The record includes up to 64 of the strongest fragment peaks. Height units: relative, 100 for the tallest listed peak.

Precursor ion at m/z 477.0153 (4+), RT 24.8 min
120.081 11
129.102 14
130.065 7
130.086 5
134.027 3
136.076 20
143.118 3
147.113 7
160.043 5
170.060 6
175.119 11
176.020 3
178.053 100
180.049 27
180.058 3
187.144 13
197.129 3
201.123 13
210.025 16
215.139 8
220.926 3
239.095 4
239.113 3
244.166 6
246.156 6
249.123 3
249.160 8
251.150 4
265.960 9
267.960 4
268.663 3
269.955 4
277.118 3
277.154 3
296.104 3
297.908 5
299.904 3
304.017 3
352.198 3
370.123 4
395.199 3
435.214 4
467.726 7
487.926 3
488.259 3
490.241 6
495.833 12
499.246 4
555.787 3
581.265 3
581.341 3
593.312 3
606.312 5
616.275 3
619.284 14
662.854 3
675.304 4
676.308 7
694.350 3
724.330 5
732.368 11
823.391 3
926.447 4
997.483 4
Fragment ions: 619.28 (y(4)), 175.12 (y(1)), 732.37 (y(5)), 490.24 (y(3)), 606.31 (y(10)²⁺), 499.25 (y(8)²⁺), 926.45 (y(7)), 997.48 (y(8)), 435.21 (y(6)²⁺), 581.34 (b(5)), 662.85 (y(11)²⁺), 555.79 (y(9)²⁺), 488.26 (y(12)³⁺ M+1), 487.93 (y(12)³⁺)
Proposed peptide: KTLTHLTLAGHIEWER
Match confidence: firm
Runners-up: none close
PTMs: none | Molecular formula: C86H137N25O24 | Calculated monoisotopic mass: 1904.0268 Da | Mass error: +2.8 ppm | Intensity explained: 17% | Cleavages seen: 11 of 15 | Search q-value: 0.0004 | Taxon: Homo sapiens | Precursor neutral mass: 1904.032 Da | Order not fixed by the main ion series: K1-T4, W14-E15

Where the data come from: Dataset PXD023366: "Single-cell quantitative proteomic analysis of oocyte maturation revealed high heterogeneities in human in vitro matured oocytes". Sample species: Homo sapiens. Conditions of this sample: material: oocyte (single cell); time: metaphase II; treatment: in vivo maturation. The peptides come from proteins digested with trypsin. These are HCD spectra acquired on Q Exactive HF.